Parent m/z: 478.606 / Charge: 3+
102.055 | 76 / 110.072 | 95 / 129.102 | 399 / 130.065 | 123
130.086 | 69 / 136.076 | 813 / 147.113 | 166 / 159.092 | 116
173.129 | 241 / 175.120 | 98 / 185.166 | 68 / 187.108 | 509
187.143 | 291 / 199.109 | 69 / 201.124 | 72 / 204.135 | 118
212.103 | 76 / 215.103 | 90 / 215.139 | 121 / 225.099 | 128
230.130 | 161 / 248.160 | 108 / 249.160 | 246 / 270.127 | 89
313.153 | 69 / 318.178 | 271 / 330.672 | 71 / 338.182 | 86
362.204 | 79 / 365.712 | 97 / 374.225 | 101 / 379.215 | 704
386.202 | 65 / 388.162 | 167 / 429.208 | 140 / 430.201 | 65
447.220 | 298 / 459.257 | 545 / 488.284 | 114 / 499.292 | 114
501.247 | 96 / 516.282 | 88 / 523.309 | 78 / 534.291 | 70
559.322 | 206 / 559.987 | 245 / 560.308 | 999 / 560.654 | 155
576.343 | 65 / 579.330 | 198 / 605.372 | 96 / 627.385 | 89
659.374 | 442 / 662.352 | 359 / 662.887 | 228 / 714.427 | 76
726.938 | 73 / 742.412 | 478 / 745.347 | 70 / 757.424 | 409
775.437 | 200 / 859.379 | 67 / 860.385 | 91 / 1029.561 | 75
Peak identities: 147.11 y1, 204.14 y2, 318.18 y3, 447.22 y4, 560.31 y5, 659.37 y6, 1029.56 y9, 579.33 y10++, 534.29 b4, 662.35 b5, 775.44 b6, 129.10 y1-H2O, 130.09 y1-NH3, 187.11 y2-NH3, 429.21 y4-H2O, 516.28 b4-H2O, 757.42 b6-H2O, 379.22 b6-H2O++, 249.16 a2, 386.20 KEQ internal, 499.29 IKEQ internal, 102.06 imm E, 136.08 imm Y
Putative peptide: YIKEQIVIENGK
Chance of being right: 99%
PTMs: none
Chemical formula: C65H108N16O20
Theoretical neutral mass: 1432.7926 Da
Taxon: Cellulophaga lytica
Residues whose order the peaks leave open: Y1-I2

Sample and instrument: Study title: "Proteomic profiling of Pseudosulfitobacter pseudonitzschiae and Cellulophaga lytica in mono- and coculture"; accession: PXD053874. Organisms in this study: Cellulophaga lytica and Pseudosulfitobacter pseudonitzschiae. Conditions of this sample: material: cells from agar colonies; medium: RMAR agar (1.2% agar). Cleavage enzyme: trypsin. The fragmentation method was HCD, and the measurements were made on Orbitrap Exploris 480.